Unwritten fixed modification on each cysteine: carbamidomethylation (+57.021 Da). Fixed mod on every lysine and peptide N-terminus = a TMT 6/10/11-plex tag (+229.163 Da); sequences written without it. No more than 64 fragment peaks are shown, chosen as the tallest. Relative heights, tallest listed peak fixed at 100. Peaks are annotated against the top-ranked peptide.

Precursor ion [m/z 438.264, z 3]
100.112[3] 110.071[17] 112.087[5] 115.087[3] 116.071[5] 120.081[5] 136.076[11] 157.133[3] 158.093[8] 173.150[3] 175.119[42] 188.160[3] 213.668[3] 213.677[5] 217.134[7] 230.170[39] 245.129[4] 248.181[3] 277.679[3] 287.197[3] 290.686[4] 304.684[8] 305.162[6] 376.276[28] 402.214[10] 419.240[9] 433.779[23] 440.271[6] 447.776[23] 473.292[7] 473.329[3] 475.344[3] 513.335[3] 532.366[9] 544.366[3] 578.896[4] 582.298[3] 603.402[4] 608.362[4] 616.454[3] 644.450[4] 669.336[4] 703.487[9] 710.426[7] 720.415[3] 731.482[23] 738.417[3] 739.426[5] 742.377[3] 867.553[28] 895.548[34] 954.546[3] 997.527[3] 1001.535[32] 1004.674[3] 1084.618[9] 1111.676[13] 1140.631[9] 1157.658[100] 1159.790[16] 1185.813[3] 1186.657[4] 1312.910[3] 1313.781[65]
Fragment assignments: 175.119 y1, 419.240 y3, 582.298 y4, 669.336 y5, 644.450 b2, 731.482 b3, 447.776 b4²⁺, 158.093 y1-NH3, 305.162 y2-NH3, 402.214 y3-NH3, 616.454 a2, 703.487 a3, 608.362 internal-KSY, 112.087 imm. R-NH3, 120.081 imm. F, 136.076 imm. Y, 230.170 tag ion
Sequence: GKSYPFR (prob. 99%)
Modified residues: only the fixed ones
Cleavages seen: 4 of 6
Protein's organism: Homo sapiens
Measured neutral mass: 1311.770 Da
Order taken from the database: G1-K2, P5-F6

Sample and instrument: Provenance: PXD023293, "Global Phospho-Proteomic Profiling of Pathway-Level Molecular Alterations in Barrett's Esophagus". Sample species: Homo sapiens. The sample: material: esophageal biopsy; multiplexed: Barrett's esophagus, paired adjacent normal and non-Barrett's control biopsies. Protein cleavage by trypsin. Acquired on Q Exactive HF-X. Multiply charged fragments may be listed at their singly charged m/z, since the data were charge-deconvoluted.